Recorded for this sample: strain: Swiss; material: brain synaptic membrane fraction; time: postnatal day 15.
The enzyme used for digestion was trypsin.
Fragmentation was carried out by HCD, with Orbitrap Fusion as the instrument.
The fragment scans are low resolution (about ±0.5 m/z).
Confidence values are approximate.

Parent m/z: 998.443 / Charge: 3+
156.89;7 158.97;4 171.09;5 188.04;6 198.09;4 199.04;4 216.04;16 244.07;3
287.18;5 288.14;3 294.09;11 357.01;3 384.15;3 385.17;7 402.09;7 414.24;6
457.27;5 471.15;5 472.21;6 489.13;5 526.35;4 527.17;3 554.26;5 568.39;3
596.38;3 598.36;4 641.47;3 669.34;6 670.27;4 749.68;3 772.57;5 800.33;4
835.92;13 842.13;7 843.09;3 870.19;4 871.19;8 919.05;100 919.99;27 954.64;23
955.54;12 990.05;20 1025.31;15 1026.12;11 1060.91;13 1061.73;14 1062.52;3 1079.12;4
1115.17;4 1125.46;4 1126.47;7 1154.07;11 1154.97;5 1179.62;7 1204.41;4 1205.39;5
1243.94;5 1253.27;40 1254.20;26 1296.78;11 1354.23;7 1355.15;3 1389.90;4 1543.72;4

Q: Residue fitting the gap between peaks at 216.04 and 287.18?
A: The gap comes to 71.14. The residue that fits is alanine (A), residue mass 71.04.

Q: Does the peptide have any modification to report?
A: No modification to report.

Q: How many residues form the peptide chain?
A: The peptide has 31 residues.

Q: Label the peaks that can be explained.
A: 294.09 [y2 +FK], 919.05 [y18(2+)], 990.05 [y20(2+) +AA], 1025.31 [y21(2+) +A], 1060.91 [y22(2+) +A], 1125.46 [y23(2+) +E], 1154.07 [y24(2+) +G], 1204.41 [y25(2+) +T], 1253.27 [y26(2+) +P], 1296.78 [y27(2+) +S], 1354.23 [y28(2+) +D], 216.04 [b2 +NT], 287.18 [b3 +A], 402.09 [b4 +D], 489.13 [b5 +S], 1243.94 [y26-H2O(2+)], 198.09 [b2-H2O], 199.04 [b2-NH3], 384.15 [b4-H2O], 471.15 [b5-H2O], 188.04 [a2]

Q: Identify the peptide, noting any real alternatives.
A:
1. NTADSPTGEAAAAPGPSSSACLDAGRNDDFK - 0.99

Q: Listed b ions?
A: b2, b3, b4 and b5.

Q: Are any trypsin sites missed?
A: 1; cleavage was missed after R26.